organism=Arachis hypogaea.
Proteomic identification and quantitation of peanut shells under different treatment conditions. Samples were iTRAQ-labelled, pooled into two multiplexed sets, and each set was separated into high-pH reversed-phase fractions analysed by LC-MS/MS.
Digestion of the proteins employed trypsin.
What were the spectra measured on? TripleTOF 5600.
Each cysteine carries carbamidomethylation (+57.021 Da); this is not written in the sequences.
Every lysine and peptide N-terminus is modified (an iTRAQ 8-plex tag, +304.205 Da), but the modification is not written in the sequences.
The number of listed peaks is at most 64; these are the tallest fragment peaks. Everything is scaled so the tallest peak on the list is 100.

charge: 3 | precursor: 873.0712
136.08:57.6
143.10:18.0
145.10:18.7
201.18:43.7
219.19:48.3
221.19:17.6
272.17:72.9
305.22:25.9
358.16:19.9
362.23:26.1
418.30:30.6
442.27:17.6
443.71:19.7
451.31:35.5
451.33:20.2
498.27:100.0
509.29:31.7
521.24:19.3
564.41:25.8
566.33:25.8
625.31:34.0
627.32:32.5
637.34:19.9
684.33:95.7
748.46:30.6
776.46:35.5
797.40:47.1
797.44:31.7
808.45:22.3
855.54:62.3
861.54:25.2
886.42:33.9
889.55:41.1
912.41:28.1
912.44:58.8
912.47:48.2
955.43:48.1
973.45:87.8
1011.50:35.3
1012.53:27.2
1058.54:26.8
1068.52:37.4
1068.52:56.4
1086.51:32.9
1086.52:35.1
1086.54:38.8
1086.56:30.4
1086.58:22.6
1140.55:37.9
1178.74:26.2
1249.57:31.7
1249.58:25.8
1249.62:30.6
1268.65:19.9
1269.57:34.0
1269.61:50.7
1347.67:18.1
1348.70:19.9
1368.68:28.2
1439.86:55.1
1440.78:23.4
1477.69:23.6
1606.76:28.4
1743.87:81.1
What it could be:
* HEEADSLYVEEVDIGEPEPR	very high, 99%
Monoisotopic mass: 2616.2498 Da
Cleavages seen: 14 of 19
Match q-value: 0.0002
Protein match: tRNA-binding domain-containing protein (Ahy_A03g015991, A0A445E205)
Protein positions: 123-142
Neutral mass: 2616.192 Da
Order not fixed by the main ion series: E2-D5, P17-E18, P19-R20
What each peak is:
136.08:57.6 Imm-Y
143.10:18.0 unassigned
145.10:18.7 unassigned
201.18:43.7 unassigned
219.19:48.3 unassigned
221.19:17.6 unassigned
272.17:72.9 y2
305.22:25.9 cleaved tag
358.16:19.9 internal VEE
362.23:26.1 unassigned
418.30:30.6 unassigned
442.27:17.6 b1
443.71:19.7 b5 2+
451.31:35.5 unassigned
451.33:20.2 unassigned
498.27:100.0 y4
509.29:31.7 unassigned
521.24:19.3 unassigned
564.41:25.8 unassigned
566.33:25.8 unassigned
625.31:34.0 b8 2+
627.32:32.5 y5
637.34:19.9 unassigned
684.33:95.7 y6
748.46:30.6 unassigned
776.46:35.5 unassigned
797.40:47.1 y7
797.44:31.7 unassigned
808.45:22.3 unassigned
855.54:62.3 unassigned
861.54:25.2 unassigned
886.42:33.9 b5
889.55:41.1 unassigned
912.41:28.1 unassigned
912.44:58.8 y8
912.47:48.2 unassigned
955.43:48.1 b6-H2O
973.45:87.8 b6
1011.50:35.3 y9
1012.53:27.2 unassigned
1058.54:26.8 a7
1068.52:37.4 unassigned
1068.52:56.4 b7-H2O
1086.51:32.9 unassigned
1086.52:35.1 unassigned
1086.54:38.8 b7
1086.56:30.4 unassigned
1086.58:22.6 unassigned
1140.55:37.9 y10
1178.74:26.2 unassigned
1249.57:31.7 unassigned
1249.58:25.8 b8
1249.62:30.6 unassigned
1268.65:19.9 unassigned
1269.57:34.0 unassigned
1269.61:50.7 y11
1347.67:18.1 unassigned
1348.70:19.9 b9
1368.68:28.2 y12
1439.86:55.1 unassigned
1440.78:23.4 unassigned
1477.69:23.6 b10
1606.76:28.4 b11
1743.87:81.1 unassigned
Apparently also in the isolation window: GFGPLLPGHLK [z=2] - y2 564.41, b3 566.33, b5 776.46, y5 855.54, b6 889.55, y8 1178.74